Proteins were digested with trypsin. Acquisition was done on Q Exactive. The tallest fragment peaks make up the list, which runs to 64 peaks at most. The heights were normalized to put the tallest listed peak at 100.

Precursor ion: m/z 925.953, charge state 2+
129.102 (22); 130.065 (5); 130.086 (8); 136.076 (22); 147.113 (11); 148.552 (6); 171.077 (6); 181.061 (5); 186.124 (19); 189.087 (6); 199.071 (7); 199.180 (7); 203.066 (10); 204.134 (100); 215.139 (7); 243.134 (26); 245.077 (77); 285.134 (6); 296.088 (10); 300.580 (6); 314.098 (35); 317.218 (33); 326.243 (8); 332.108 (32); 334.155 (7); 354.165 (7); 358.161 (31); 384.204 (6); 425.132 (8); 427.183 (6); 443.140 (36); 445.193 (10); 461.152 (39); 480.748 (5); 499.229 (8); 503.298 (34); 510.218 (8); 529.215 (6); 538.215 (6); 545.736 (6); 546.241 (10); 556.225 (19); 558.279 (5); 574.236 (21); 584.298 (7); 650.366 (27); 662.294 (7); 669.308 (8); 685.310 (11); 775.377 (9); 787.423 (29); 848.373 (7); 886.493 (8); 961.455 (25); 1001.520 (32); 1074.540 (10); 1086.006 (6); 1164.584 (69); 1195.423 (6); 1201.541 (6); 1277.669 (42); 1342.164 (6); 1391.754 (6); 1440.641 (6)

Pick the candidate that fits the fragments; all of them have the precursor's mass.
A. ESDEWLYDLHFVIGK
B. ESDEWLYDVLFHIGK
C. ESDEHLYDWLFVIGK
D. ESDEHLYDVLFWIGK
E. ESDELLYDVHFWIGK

E = ESDELLYDVHFWIGK. Number of matched b and y ions: 5 for A, 5 for B, 5 for C, 8 for D and 14 for E.

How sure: 99%
Annotated peaks: y1 at 147.113, y2 at 204.134, y3 at 317.218, y4 at 503.298, y5 at 650.366, y6 at 787.423, y7 at 886.493, y8 at 1001.520, y9 at 1164.584, y10 at 1277.669, b3 at 332.108, b4 at 461.152, b5 at 574.236, b10 at 1201.541, y1-H2O at 129.102, y1-NH3 at 130.086, y2-H2O at 186.124, b2-H2O at 199.071, b3-H2O at 314.098, b4-H2O at 443.140, b5-H2O at 556.225, b6-H2O at 669.308, a2 at 189.087, a5 at 546.241, int(SD) at 203.066, int(EL-CO) at 215.139, int(EL) at 243.134, int(DE) at 245.077, int(HF) at 285.134, int(FW) at 334.155, int(DEL) at 358.161, int(VHF) at 384.204, int(SDEL) at 445.193, int(DVHF) at 499.229, int(HFWI) at 584.298, imm(Y) at 136.076